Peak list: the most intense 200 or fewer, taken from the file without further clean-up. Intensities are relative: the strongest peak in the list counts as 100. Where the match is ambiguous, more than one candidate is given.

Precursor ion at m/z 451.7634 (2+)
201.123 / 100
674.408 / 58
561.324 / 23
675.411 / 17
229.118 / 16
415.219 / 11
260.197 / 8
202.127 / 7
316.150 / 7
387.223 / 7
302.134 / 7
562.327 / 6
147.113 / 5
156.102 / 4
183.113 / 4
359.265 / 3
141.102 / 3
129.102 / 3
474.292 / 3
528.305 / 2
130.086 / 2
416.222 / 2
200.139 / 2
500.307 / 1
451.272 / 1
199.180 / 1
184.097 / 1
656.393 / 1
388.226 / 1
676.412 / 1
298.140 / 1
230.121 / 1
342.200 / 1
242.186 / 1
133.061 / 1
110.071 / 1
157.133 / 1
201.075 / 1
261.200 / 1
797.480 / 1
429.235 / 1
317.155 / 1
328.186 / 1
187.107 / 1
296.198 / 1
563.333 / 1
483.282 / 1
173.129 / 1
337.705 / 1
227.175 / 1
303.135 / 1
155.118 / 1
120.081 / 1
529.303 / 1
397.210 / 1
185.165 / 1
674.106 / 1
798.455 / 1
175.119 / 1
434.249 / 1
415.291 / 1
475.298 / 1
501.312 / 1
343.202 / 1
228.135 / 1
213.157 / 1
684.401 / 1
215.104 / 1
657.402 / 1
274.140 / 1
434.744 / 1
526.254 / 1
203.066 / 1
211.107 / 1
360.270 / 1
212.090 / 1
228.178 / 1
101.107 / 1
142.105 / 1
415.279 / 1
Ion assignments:
y1 147.113
y2 260.197
y3 359.265
y4 474.292
y5 561.324
y6 674.408
y6(2+) 337.705
b2 229.118
b3 342.200
b4 429.235
y1-H2O 129.102
y1-NH3 130.086
y2-H2O 242.186
y6-H2O 656.393
b2-H2O 211.107
b5-H2O 526.254
a2 201.123
int. VI-CO 185.165
int. DV-CO 187.107
int. II-CO 199.180
int. SD 203.066
int. VI 213.157
int. DV 215.104
int. II 227.175
int. ISD-H2O 298.140
int. SDV 302.134
int. ISD 316.150
int. DVI 328.186
int. ISDV 415.219
Imm-K 101.107
a2 M+1 202.127
b2 M+1 230.121
y2 M+1 261.200
int. SDV M+1 303.135
int. ISD M+1 317.155
b3 M+1 343.202
y3 M+1 360.270
int. ISDV M+1 416.222
y4 M+1 475.298
y5 M+1 562.327
y5 M+2 563.333
y6-H2O M+1 657.402
y6 M+1 675.411
y6 M+2 676.412
First choice: DIISDVIK
Certainty: very strong, 99%
Lower-ranked matches: nothing close
PTMs: none; Backbone bonds with an ion: 6 of 7; Measured neutral mass: 901.512 Da; Stretches of unproven order: D1-I2

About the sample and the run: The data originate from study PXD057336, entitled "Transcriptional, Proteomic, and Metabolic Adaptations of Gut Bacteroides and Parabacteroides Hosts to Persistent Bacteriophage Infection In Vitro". Proteins were cut into peptides with trypsin. Instrument: Orbitrap Exploris 480; fragmentation: HCD.